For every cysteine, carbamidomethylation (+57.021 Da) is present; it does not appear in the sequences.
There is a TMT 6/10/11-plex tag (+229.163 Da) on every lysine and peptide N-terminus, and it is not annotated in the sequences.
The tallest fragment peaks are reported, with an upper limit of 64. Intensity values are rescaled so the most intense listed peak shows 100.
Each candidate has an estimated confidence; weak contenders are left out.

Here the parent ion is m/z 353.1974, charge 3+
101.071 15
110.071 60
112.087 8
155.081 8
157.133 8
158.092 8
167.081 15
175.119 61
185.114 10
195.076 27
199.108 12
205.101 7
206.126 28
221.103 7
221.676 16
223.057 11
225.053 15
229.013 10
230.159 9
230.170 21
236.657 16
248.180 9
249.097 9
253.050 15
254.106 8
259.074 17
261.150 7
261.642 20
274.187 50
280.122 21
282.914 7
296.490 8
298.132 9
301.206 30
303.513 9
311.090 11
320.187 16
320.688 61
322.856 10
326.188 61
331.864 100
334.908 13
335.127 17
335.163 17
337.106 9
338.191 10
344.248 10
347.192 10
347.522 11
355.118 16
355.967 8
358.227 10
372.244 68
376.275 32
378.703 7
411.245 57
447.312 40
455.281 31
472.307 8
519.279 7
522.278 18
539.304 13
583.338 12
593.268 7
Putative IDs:
#1 AAM(ox)QHVR	very high
Modifications: oxidation on M3
Bonds covered: 6 of 6
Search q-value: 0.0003
Measured neutral mass: 1056.570 Da
Order not fixed by the main ion series: none
What each peak is:
101.071 15 imm Q
110.071 60 imm H
112.087 8 imm R-17
155.081 8 n/a
157.133 8 n/a
158.092 8 y1-17
167.081 15 n/a
175.119 61 y1
185.114 10 n/a
195.076 27 n/a
199.108 12 n/a
205.101 7 n/a
206.126 28 y3^2
221.103 7 n/a
221.676 16 n/a
223.057 11 n/a
225.053 15 n/a
229.013 10 n/a
230.159 9 n/a
230.170 21 whole tag
236.657 16 n/a
248.180 9 n/a
249.097 9 n/a
253.050 15 n/a
254.106 8 n/a
259.074 17 n/a
261.150 7 n/a
261.642 20 y4-17^2
274.187 50 y2
280.122 21 n/a
282.914 7 n/a
296.490 8 n/a
298.132 9 n/a
301.206 30 b1
303.513 9 n/a
311.090 11 n/a
320.187 16 n/a
320.688 61 n/a
322.856 10 n/a
326.188 61 n/a
331.864 100 p-64^3
334.908 13 n/a
335.127 17 n/a
335.163 17 y5-17^2
337.106 9 n/a
338.191 10 n/a
344.248 10 a2
347.192 10 p-18^3
347.522 11 p-17^3
355.118 16 n/a
355.967 8 n/a
358.227 10 n/a
372.244 68 b2
376.275 32 n/a
378.703 7 n/a
411.245 57 y3
447.312 40 n/a
455.281 31 b3-64
472.307 8 n/a
519.279 7 b3
522.278 18 y4-17
539.304 13 y4
583.338 12 b4-64
593.268 7 n/a

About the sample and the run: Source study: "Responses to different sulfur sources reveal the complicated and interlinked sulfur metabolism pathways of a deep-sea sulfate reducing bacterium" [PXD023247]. The sample material stems from Oceanidesulfovibrio marinus. Enzymatic digestion was performed using trypsin. Peptides were fragmented with HCD and the spectra were recorded on Q Exactive Plus.